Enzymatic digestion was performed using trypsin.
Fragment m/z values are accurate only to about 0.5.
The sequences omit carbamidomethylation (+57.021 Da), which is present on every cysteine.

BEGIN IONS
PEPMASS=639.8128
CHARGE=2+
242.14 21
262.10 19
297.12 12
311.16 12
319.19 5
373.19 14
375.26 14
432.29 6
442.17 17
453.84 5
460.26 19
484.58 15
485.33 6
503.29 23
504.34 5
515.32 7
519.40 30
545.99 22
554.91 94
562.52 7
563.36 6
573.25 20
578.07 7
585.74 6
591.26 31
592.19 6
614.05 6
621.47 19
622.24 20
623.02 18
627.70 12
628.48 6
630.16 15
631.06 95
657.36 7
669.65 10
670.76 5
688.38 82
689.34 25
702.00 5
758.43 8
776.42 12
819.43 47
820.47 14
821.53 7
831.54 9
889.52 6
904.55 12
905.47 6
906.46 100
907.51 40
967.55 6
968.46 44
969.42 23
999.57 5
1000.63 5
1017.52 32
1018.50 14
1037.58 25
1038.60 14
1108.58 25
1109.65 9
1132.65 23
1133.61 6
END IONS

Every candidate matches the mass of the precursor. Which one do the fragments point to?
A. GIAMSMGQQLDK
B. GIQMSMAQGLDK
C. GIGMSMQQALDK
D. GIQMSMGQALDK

A, sequence GIAMSMGQQLDK.

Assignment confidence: high, 99%
Peak identities:
242.14  b3
262.10  y2
373.19  b4
375.26  y3
432.29  a5
442.17  b5-H2O
453.84  y8++
460.26  b5
503.29  y4
504.34  y4 M+1
519.40  y9++
554.91  y10++
573.25  b6-H2O
591.26  b6
592.19  b6 M+1
631.06  precursor-H2O++
688.38  y6
689.34  y6 M+1
758.43  b8-H2O
776.42  b8
819.43  y7
820.47  y7 M+1
889.52  y8-NH3
904.55  b9
905.47  b9 M+1
906.46  y8
907.51  y8 M+1
999.57  b10-H2O
1000.63  b10-NH3
1017.52  b10
1018.50  b10 M+1
1037.58  y9
1038.60  y9 M+1
1108.58  y10
1109.65  y10 M+1
1132.65  b11
1133.61  b11 M+1